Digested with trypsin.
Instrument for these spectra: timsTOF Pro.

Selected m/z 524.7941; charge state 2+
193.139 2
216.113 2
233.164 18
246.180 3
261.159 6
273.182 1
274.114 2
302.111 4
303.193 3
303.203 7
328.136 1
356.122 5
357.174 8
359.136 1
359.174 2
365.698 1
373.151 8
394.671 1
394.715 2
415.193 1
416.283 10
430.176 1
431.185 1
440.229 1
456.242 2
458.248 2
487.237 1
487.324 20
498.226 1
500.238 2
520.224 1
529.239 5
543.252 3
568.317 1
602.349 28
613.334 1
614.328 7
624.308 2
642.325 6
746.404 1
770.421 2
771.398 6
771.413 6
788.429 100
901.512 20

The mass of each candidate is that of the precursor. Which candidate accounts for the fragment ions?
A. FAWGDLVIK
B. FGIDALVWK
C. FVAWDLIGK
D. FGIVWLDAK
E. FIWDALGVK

Candidate E: FIWDALGVK.

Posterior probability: 0.99
Marked peaks: 788.429 y7; 602.349 y6; 901.512 y8; 487.324 y5; 233.164 a2; 416.283 y4; 373.151 int(WDA); 357.174 int(DALG); 303.203 y3; 771.398 y7-NH3; 261.159 b2; 302.111 int(WD); 246.180 y2; 394.715 y7^2; 770.421 y7-H2O; 415.193 int(IWD)